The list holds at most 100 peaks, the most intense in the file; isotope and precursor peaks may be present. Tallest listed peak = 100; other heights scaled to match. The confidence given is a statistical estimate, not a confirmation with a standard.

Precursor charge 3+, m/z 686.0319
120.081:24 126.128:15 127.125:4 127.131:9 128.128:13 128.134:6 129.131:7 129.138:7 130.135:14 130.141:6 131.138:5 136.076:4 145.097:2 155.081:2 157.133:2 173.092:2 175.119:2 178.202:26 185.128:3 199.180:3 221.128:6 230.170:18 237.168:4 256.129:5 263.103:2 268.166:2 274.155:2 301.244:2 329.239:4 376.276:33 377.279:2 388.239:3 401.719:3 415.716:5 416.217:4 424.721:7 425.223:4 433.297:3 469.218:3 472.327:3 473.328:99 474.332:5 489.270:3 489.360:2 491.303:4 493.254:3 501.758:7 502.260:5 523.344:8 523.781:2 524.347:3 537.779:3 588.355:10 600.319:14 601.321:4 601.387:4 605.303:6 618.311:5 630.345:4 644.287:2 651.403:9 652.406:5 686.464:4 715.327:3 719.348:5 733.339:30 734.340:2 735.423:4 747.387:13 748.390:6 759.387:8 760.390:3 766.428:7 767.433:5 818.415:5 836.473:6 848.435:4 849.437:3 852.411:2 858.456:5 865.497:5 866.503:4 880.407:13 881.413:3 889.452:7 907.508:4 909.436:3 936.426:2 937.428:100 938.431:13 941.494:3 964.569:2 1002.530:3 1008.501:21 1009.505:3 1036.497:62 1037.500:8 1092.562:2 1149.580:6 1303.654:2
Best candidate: (tmt)-VC(cam)EDFGVIATFDPK(tmt)
P(correct): 99%
Alternative assignments: none
Modified residues: a TMT 6/10/11-plex tag on the N-terminus, carbamidomethylation on C2 and a TMT 6/10/11-plex tag on K14; Calculated monoisotopic mass: 2055.0753 Da; Intensity explained: 70%; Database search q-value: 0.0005; Order taken from the database: none
Assigned peaks:
376.28: y1
473.33: y2
237.17: y2 2+
588.36: y3
735.42: y4
836.47: y5
907.51: y6
329.24: b1
489.27: b2
618.31: b3
733.34: b4
880.41: b5
937.43: b6
1036.50: b7
1149.58: b8
715.33: b4-H2O
1303.65: b10-H2O
301.24: a1
852.41: a5
909.44: a6
1008.50: a7
145.10: int. AT-CO
155.08: int. AT-H2O
157.13: int. IA-CO
173.09: int. AT
185.13: int. IA
263.10: int. DF
120.08: F immonium
230.17: tag ion
126.13: reporter
127.13: reporter
127.13: reporter
128.13: reporter
128.13: reporter
129.13: reporter
129.14: reporter
130.14: reporter
130.14: reporter
131.14: reporter
377.28: y1 M+1
474.33: y2 M+1
734.34: b4 M+1
881.41: b5 M+1
938.43: b6 M+1
1009.51: a7 M+1
1037.50: b7 M+1

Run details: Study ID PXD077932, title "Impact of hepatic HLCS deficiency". The material is from Mus musculus. Protease: trypsin. Acquisition details: instrument Orbitrap Fusion Lumos, fragmentation HCD.